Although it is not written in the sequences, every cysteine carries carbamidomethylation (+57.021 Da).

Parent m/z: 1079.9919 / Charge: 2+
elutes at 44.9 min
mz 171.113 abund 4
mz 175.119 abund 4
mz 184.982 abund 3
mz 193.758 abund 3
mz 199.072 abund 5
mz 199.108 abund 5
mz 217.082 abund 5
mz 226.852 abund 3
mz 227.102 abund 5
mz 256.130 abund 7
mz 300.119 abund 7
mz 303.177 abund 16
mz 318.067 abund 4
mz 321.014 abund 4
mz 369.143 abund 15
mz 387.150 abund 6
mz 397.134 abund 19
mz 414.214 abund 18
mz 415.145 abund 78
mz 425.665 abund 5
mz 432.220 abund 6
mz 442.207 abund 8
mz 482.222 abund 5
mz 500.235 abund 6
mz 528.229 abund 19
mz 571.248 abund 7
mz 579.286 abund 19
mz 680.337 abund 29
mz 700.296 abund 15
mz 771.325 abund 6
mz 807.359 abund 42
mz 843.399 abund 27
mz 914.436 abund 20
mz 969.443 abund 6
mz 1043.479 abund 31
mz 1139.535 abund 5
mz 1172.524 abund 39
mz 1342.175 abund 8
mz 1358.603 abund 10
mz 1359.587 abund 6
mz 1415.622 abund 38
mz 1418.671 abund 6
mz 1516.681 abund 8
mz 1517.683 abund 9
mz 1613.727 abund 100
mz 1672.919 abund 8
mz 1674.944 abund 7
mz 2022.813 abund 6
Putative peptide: QSTDLPTGWEEAYTFEGAR isolated at M+1
Match confidence: low
Close rivals: Q[Deamidated]STDLPTGWEEAYTFEGAR, very low
Deamidation and a 13C precursor both add about 1 Da.
Species: Homo sapiens
Precursor neutral mass: 2157.969 Da (M+1 peak)
Fragment assignments for the leading candidate: 1613.727 y14+; 415.145 b4-NH3+; 807.359 y14++; 1172.524 y10+; 1415.622 y12+; 1043.479 y9+; 680.337 y6+; 843.399 y7+; 914.436 y8+; 528.229 b5-NH3+; 579.286 y5+; 414.214 y4-H2O+; 303.177 y3+; 700.296 int. PTGWEE; 1358.603 y11+; 1517.683 y13+ M+1; 442.207 int. PTGW; 1516.681 y13+; 300.119 b3-NH3+; 571.248 int. PTGWE; 256.130 int. PTG; 432.220 y4+; 969.443 b9-NH3+; 199.108 int. PT; 199.072 b2-NH3+; 217.082 int. TD; 171.113 int. PT-CO; 175.119 y1+

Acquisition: The specimen is from Homo sapiens. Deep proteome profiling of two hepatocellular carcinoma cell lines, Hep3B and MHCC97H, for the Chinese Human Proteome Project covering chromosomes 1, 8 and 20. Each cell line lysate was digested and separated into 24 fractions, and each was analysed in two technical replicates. The sample: run type: fraction series; strain: Hep3B; material: cells; health: hepatocellular carcinoma; method: Q Exactive, data-dependent LC-MS/MS; fraction: fraction 3. The data were collected using HCD fragmentation.